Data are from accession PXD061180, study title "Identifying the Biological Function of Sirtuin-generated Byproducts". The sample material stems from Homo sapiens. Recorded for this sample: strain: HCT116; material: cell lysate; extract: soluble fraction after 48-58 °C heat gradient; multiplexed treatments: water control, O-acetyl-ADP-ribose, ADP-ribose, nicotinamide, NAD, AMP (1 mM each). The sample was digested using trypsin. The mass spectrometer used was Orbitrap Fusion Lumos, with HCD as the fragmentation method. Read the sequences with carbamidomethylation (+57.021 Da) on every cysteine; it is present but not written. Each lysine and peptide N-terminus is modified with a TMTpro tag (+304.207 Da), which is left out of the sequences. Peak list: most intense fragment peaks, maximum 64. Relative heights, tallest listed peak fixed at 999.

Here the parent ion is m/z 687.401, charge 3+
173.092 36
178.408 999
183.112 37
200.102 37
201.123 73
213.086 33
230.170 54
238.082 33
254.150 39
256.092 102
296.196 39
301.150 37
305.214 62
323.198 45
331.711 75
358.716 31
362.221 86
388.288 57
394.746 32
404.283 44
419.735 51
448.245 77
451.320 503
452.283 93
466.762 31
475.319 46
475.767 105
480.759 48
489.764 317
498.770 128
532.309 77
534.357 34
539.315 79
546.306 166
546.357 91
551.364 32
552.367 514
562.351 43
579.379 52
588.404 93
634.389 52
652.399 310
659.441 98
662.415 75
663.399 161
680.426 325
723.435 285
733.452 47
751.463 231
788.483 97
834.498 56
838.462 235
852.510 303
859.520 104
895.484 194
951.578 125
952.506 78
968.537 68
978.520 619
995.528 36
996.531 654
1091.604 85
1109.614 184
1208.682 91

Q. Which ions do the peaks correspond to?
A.
mz,ion
451.320,y1 +K
552.367,y2 +T
680.426,y3 +Q
751.463,y4 +A
852.510,y5 +T
951.578,y6 +V
452.283,b1 +F
539.315,b2 +S
652.399,b3 +L
723.435,b4 +A
838.462,b5 +D
895.484,b6 +G
996.531,b7 +T
1109.614,b8 +I
1208.682,b9 +V
534.357,y2-H2O
662.415,y3-H2O
663.399,y3-NH3
331.711,y3-H2O++
733.452,y4-H2O
834.498,y5-H2O
634.389,b3-H2O
978.520,b7-H2O
1091.604,b8-H2O
968.537,a7
173.092,internal-TA
183.112,internal-SL-H2O
200.102,internal-AQ
201.123,internal-SL
301.150,internal-TAQ
305.214,intact tag

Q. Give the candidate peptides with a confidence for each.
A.
1) FSLADGTIVTAQTK	0.99